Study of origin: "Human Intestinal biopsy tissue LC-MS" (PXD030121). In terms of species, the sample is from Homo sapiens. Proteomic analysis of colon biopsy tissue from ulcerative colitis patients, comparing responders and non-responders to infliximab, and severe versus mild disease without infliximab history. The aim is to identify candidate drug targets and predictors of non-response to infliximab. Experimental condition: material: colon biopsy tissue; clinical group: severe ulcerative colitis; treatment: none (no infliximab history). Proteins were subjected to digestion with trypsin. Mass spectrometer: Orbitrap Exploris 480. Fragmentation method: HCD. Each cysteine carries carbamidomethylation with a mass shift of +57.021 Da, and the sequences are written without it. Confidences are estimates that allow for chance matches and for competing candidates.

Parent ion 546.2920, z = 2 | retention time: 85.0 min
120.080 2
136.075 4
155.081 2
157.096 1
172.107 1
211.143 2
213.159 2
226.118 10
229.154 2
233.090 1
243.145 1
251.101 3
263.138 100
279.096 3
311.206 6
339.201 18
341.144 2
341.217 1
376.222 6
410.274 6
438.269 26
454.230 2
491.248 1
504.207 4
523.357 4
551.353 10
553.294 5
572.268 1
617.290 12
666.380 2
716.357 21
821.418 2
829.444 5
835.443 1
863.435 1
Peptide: YDPGALVIPF (0.99)
Formula: C54H78N10O14
Monoisotopic mass: 1090.5699 Da
Backbone bonds with an ion: 5 of 9
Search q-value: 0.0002
Protein: Obg-like ATPase 1 (OLA1, Q9NTK5)
Species: Homo sapiens
Explained peaks:
120.080 2 immonium F
136.075 4 immonium Y
155.081 2 int PG
157.096 1 ?
172.107 1 ?
211.143 2 int IP
213.159 2 int LV
226.118 10 int PGA
229.154 2 ?
233.090 1 ?
243.145 1 ?
251.101 3 a2
263.138 100 y2
279.096 3 b2
311.206 6 ?
339.201 18 int PGAL
341.144 2 int DPGA
341.217 1 int GALV
376.222 6 y3
410.274 6 ?
438.269 26 int PGALV
454.230 2 ?
491.248 1 ?
504.207 4 b5
523.357 4 ?
551.353 10 int PGALVI
553.294 5 ?
572.268 1 ?
617.290 12 b6
666.380 2 ?
716.357 21 b7
821.418 2 ?
829.444 5 b8
835.443 1 ?
863.435 1 ?